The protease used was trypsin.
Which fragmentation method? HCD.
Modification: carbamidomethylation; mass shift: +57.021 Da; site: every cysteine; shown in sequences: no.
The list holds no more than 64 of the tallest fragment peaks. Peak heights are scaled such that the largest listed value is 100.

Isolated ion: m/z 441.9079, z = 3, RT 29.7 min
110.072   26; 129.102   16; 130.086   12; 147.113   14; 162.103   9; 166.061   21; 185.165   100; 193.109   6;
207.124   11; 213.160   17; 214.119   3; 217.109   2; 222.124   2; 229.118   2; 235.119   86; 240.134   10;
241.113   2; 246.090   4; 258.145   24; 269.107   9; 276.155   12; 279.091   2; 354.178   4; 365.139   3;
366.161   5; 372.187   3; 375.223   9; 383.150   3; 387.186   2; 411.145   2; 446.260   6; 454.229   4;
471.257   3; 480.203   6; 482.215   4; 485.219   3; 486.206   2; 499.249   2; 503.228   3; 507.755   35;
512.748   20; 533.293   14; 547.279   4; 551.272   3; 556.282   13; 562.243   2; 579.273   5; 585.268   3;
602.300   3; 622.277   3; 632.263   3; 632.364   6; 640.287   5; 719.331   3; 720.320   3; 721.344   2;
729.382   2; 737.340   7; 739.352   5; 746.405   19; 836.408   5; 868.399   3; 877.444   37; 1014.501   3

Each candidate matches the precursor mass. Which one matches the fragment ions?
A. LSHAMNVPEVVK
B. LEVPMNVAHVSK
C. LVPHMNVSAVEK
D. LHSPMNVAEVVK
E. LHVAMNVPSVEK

C, i.e. LVPHMNVSAVEK. Number of matched b and y ions: 1 for A, 1 for B, 12 for C, 1 for D and 3 for E.

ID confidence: 99%
Fragment matches:
- H immonium, 110.072
- y1-H2O, 129.102
- y1-NH3, 130.086
- y1, 147.113
- a2, 185.165
- internal PH-CO, 207.124
- b2, 213.160
- internal NV, 214.119
- internal VE, 229.118
- internal PH, 235.119
- internal HM-CO, 241.113
- internal MN, 246.090
- y2-H2O, 258.145
- internal HM, 269.107
- y2, 276.155
- internal PHM, 366.161
- internal NVSA, 372.187
- y3, 375.223
- internal HMN, 383.150
- internal SAVE, 387.186
- y4, 446.260
- internal PHMN, 480.203
- internal HMNV, 482.215
- y9(2+), 507.755
- y5, 533.293
- y10-H2O(2+), 547.279
- y10(2+), 556.282
- internal PHMNV, 579.273
- y6, 632.364
- y7-NH3, 729.382
- y7, 746.405
- y8, 877.444
- y9, 1014.501